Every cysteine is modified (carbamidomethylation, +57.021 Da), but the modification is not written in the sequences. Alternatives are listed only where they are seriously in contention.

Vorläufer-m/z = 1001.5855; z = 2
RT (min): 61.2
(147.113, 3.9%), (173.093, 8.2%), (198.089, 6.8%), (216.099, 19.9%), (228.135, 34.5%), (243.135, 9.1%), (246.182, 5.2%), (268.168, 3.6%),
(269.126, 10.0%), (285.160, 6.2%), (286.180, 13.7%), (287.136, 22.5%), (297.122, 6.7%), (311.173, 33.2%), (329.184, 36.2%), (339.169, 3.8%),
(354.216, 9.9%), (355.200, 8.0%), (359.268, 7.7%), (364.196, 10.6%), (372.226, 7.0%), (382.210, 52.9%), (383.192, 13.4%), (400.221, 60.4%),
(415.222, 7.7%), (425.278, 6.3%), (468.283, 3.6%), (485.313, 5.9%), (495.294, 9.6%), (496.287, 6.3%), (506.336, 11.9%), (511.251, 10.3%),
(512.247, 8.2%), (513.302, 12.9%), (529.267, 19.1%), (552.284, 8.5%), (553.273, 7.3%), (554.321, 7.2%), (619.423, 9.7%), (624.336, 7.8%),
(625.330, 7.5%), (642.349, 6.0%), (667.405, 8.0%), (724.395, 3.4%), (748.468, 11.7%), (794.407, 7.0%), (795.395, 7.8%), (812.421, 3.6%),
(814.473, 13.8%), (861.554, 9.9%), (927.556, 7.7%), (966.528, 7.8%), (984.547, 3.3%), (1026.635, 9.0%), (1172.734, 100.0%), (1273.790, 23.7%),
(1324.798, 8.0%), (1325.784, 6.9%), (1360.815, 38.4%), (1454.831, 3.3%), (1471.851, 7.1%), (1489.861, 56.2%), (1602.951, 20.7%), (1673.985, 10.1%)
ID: INTAIESTPTLIELFLVK (very high)
Mods: none; Chemical formula: C93H156N20O28; Calculated monoisotopic mass: 2001.1398 Da; Precursor error: +8.3 ppm; Bonds covered: 14 of 17; Protein's organism: Homo sapiens; Neutral mass: 2001.156 Da; Residues the ladder does not order: I1-N2, P9-L11
Peaks accounted for:
(147.113, 3.9%) y1, (173.093, 8.2%) int(TA), (198.089, 6.8%) int(NT-H2O), (216.099, 19.9%) int(NT), (228.135, 34.5%) b2, (243.135, 9.1%) int(IE), (246.182, 5.2%) y2, (268.168, 3.6%) int(TAI-H2O),
(269.126, 10.0%) int(NTA-H2O), (285.160, 6.2%) n/a, (286.180, 13.7%) int(TAI), (287.136, 22.5%) int(NTA), (297.122, 6.7%) n/a, (311.173, 33.2%) b3-H2O, (329.184, 36.2%) b3, (339.169, 3.8%) n/a,
(354.216, 9.9%) n/a, (355.200, 8.0%) n/a, (359.268, 7.7%) y3, (364.196, 10.6%) n/a, (372.226, 7.0%) a4, (382.210, 52.9%) b4-H2O, (383.192, 13.4%) b4-NH3, (400.221, 60.4%) b4,
(415.222, 7.7%) int(TAIE), (425.278, 6.3%) int(PTLI), (468.283, 3.6%) n/a, (485.313, 5.9%) a5, (495.294, 9.6%) b5-H2O, (496.287, 6.3%) n/a, (506.336, 11.9%) y4, (511.251, 10.3%) n/a,
(512.247, 8.2%) n/a, (513.302, 12.9%) b5, (529.267, 19.1%) n/a, (552.284, 8.5%) n/a, (553.273, 7.3%) n/a, (554.321, 7.2%) int(PTLIE), (619.423, 9.7%) y5, (624.336, 7.8%) b6-H2O,
(625.330, 7.5%) b6-NH3, (642.349, 6.0%) b6, (667.405, 8.0%) int(PTLIEL), (724.395, 3.4%) n/a, (748.468, 11.7%) y6, (794.407, 7.0%) n/a, (795.395, 7.8%) n/a, (812.421, 3.6%) b8-H2O,
(814.473, 13.8%) n/a, (861.554, 9.9%) y7, (927.556, 7.7%) n/a, (966.528, 7.8%) n/a, (984.547, 3.3%) n/a, (1026.635, 9.0%) n/a, (1172.734, 100.0%) y10, (1273.790, 23.7%) y11,
(1324.798, 8.0%) n/a, (1325.784, 6.9%) n/a, (1360.815, 38.4%) y12, (1454.831, 3.3%) n/a, (1471.851, 7.1%) y13-H2O, (1489.861, 56.2%) y13, (1602.951, 20.7%) y14, (1673.985, 10.1%) y15

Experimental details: The sample was obtained from Homo sapiens. Fragmented using HCD.